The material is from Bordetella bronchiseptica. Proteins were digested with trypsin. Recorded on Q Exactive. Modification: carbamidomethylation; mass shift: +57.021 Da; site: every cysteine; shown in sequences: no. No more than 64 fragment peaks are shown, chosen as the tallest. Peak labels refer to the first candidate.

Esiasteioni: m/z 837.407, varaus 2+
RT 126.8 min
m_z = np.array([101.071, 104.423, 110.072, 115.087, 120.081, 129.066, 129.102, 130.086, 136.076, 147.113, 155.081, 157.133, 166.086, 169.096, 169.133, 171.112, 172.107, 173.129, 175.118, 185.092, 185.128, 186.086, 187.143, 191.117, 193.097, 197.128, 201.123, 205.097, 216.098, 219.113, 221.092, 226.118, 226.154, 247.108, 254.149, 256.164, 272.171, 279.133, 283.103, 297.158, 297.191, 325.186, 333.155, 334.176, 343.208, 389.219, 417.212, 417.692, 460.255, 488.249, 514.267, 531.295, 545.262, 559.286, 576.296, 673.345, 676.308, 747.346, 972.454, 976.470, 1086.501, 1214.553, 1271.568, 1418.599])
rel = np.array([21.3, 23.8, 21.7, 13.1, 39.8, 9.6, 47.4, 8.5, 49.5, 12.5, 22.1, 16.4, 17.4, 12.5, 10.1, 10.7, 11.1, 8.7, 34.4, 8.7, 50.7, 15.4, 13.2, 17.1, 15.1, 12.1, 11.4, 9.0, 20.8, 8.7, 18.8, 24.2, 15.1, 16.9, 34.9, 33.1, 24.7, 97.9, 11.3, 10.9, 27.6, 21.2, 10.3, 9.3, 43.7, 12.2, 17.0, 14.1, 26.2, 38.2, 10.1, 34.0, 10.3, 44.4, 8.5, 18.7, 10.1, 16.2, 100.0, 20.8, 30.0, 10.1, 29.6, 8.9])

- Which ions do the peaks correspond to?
  y1 +R (175.118), y2 +P (272.171), y3 +A (343.208), y5 +SD (545.262), y6 +M (676.308), y7 +A (747.346), y9 +PQ (972.454), y10 +N (1086.501), y11 +Q (1214.553), y12 +G (1271.568), b2 +LA (185.128), b3 +A (256.164), b5 +FG (460.255), a2 (157.133), PQA internal (297.158), FGQ internal (333.155), immonium Q (101.071), immonium F (120.081)

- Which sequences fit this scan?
  1) LAAFGQNPQAMSDAPR - near certain

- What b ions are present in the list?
  b2, b3 and b5.

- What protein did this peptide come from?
  Glutathione hydrolase proenzyme (ggt_2, A0ABR4R9E6), residues 447 to 462.